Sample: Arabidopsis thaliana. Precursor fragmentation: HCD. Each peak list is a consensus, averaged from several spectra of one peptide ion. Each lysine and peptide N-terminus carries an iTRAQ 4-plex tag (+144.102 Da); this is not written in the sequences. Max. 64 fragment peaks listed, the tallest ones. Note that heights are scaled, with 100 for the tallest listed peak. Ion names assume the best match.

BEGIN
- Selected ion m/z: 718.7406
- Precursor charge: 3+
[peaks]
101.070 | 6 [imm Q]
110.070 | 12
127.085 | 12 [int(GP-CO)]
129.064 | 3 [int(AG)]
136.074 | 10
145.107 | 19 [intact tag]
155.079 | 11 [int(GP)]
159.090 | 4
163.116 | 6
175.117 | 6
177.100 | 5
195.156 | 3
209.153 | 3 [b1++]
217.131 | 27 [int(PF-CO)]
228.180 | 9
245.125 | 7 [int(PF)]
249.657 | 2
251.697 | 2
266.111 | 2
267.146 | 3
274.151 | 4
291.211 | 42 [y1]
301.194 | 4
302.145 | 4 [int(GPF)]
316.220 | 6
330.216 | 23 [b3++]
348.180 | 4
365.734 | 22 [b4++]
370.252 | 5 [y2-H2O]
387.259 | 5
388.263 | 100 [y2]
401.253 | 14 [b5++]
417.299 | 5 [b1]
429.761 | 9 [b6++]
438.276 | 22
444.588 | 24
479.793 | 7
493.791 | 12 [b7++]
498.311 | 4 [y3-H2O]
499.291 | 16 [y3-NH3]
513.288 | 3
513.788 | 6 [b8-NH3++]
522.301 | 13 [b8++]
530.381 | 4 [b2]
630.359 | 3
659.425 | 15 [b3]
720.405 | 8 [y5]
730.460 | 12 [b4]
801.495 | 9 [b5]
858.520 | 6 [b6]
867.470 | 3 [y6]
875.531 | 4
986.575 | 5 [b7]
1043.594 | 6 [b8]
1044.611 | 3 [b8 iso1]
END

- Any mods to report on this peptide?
  None.

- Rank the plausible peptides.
  KLEAAGQGPFFGFQPK
Posterior probability: 0.99
Other candidates: none close

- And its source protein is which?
  Light-harvesting complex-like protein OHP2, chloroplastic (OHP2, Q9FEC1), residues 113 to 128.

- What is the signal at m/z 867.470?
  The m/z 867.470 peak is y6, meaning the last 6 residues (FGFQPK), charge 1+.

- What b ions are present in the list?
  b1, b2, b3, b4, b5, b6, b7 and b8.